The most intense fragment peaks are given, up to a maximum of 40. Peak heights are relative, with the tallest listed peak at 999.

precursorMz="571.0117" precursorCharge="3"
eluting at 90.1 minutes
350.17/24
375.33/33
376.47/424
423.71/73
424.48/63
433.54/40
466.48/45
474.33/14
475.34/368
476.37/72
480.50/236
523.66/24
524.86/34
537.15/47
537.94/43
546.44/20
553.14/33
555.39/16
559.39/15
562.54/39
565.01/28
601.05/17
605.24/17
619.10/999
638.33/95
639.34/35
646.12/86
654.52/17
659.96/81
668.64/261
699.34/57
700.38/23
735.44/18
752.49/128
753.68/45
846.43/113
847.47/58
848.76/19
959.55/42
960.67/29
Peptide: [+229.1629]-VEAK[+42.0106]FINYVK[+229.1629], probability 99%
Mods: a TMT 6/10/11-plex tag on the N-terminus, acetylation on K4 and a TMT 6/10/11-plex tag on K10
Chemical formula: C76[13C]8H133N15[15N]2O20
Theoretical neutral mass: 1710.0122 Da
Precursor mass error: +0.6 ppm
Share of listed intensity explained: 80%
Cleavages seen: 6 of 9
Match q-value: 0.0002
Protein's organism: Homo sapiens
Neutral mass: 1710.013 Da
Residues the ladder does not order: V1-K4
Identified fragments:
  350.17 b4++
  376.47 y1 or y4++
  423.71 b5++
  475.34 y2
  476.37 y2 isotope
  480.50 b6++
  619.10 b8++
  638.33 y3
  639.34 y3 isotope
  668.64 b9++
  699.34 b4
  700.38 b4 isotope
  752.49 y4
  753.68 y4 isotope
  846.43 b5
  847.47 b5 isotope
  959.55 b6
  960.67 b6 isotope

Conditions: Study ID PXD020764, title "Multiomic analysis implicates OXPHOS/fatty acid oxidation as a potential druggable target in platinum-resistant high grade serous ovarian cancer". The specimen is from Homo sapiens. Sample details: material: cells; health: high grade serous ovarian cancer; extract: acetyl-lysine peptide enrichment (acetylome); multiplexed conditions: cell line pairs (platinum-sensitive and resistant), carboplatin 8 h, 24 h or vehicle, plus bridge channel. The peptides result from digestion with trypsin. The mass spectrometer used was Orbitrap Fusion, with CID as the fragmentation method. MS2 resolution: low (0.5 m/z tolerance).